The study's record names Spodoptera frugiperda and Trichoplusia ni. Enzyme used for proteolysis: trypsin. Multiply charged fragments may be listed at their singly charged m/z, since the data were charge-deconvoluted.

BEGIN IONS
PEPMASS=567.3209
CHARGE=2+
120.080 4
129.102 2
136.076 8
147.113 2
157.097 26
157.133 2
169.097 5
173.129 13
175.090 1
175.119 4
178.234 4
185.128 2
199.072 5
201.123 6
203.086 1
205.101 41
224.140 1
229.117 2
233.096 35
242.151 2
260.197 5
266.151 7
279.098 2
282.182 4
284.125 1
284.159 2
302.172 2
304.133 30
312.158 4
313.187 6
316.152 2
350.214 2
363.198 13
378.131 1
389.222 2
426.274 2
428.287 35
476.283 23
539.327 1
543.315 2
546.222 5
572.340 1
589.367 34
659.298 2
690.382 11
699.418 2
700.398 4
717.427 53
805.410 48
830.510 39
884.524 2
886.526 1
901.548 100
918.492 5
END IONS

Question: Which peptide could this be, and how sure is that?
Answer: TMALQLLSTR
Probability: 0.99

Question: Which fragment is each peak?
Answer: 175.119 is y1+, 363.198 is y3+, 476.283 is y4+, 589.367 is y5+, 717.427 is y6+, 830.510 is y7+, 901.548 is y8+, 233.096 is b2+, 304.133 is b3+, 572.340 is y5-NH3+, 699.418 is y6-H2O+, 700.398 is y6-NH3+, 350.214 is y6-H2O++, 884.524 is y8-NH3+, 205.101 is a2+, 157.133 is internal AL-CO, 173.129 is internal LS-CO, 175.090 is internal MA-CO, 185.128 is internal AL, 201.123 is internal LS, 203.086 is internal MA, 242.151 is internal LQ, 284.159 is internal LST-H2O, 302.172 is internal LST, 313.187 is internal ALQ, 426.274 is internal ALQL

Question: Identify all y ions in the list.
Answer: y1, y3, y4, y5, y6, y7 and y8.